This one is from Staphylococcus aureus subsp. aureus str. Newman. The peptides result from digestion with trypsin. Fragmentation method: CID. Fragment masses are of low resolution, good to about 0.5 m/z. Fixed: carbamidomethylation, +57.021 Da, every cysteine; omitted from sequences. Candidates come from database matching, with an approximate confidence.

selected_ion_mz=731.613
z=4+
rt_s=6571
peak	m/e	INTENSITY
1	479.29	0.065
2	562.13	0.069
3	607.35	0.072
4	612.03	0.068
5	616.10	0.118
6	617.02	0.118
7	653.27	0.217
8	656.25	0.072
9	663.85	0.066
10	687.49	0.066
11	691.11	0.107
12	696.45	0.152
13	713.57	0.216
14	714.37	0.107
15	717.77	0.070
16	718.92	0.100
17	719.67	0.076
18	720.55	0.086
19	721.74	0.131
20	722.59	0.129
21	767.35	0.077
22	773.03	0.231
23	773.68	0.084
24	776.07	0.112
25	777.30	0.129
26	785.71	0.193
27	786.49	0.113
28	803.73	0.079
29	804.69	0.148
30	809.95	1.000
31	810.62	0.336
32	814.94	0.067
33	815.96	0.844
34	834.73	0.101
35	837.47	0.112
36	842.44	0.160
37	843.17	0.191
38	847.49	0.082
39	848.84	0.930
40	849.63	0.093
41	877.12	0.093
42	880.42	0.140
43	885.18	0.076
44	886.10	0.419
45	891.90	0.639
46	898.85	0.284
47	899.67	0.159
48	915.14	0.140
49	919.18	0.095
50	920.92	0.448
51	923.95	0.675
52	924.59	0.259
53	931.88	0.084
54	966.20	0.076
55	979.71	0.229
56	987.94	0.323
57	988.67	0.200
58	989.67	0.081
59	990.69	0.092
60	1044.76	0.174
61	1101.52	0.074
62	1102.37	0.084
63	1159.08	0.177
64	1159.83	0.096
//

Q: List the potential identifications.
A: YSEVQDNLQYLEDHVTVINDK[Label:13C(6)15N(2)]QEK[Label:13C(6)15N(2)] (0.99)

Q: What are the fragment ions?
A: b4 479.29, y14^3 562.13, b5 607.35, y11^2 663.85, y12^2 721.74, y6 777.30, y20^3 815.96, y14^2 842.44, y21^3 848.84, y22^3 891.90, y23^3 920.92, y15^2 or b23^3 923.95, y16^2 987.94, y17^2 1044.76, y18^2 1101.52, y19^2 1159.08

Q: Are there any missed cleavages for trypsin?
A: It has none.